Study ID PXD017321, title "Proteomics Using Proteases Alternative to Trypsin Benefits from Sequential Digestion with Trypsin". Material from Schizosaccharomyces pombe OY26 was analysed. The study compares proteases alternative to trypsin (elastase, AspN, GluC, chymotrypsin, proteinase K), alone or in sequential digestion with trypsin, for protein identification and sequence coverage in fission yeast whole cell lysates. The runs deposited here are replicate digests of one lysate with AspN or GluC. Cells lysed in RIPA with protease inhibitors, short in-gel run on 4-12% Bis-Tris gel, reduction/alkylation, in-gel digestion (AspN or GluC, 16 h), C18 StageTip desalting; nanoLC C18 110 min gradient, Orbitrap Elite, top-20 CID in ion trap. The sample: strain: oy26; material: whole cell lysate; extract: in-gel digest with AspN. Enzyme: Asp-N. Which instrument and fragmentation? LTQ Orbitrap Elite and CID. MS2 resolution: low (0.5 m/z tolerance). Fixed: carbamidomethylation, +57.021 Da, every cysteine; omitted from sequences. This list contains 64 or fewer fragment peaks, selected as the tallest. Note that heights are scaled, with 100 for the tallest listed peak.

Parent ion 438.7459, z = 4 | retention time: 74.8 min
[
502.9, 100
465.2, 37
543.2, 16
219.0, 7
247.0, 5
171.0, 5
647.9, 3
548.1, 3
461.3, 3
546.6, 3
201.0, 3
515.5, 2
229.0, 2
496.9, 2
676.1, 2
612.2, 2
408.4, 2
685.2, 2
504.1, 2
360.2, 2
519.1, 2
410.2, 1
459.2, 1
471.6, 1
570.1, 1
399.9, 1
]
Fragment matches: [(548.1, "y9++"), (465.2, "y12+++ +VAK"), (502.9, "y13+++ +L"), (546.6, "y14+++ +M"), (247.0, "b2 +DM"), (229.0, "b2-H2O"), (219.0, "a2")]
Proposed peptide: DMLVAKVNFLSKHLH - good
Mods: none; Theoretical neutral mass: 1750.9552 Da; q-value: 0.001; Measured neutral mass: 1750.954 Da; Residues the ladder does not order: V4-K6, V7-H15